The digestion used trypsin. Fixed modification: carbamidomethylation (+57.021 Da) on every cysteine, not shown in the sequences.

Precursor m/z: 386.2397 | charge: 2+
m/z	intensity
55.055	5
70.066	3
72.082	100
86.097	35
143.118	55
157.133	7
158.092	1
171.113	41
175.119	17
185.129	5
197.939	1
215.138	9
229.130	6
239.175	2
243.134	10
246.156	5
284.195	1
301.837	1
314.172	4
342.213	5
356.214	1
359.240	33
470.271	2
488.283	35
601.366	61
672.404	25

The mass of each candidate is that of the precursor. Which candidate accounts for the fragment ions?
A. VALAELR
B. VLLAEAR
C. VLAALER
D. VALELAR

D, peptide VALELAR. Looking at matched b and y ions, we get 6 for A, 3 for B, 4 for C and 8 for D.

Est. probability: 99%
What each peak is: y1 at 175.119; y2 at 246.156; y3 at 359.240; y4 at 488.283; y5 at 601.366; y6 at 672.404; b2 at 171.113; b3 at 284.195; y1-NH3 at 158.092; y2-NH3 at 229.130; y3-NH3 at 342.213; y4-H2O at 470.271; a2 at 143.118; int(AL-CO) at 157.133; int(AL) at 185.129; int(LE-CO) at 215.138; int(LE) at 243.134; int(ALE) at 314.172; V immonium at 72.082; L/I immonium at 86.097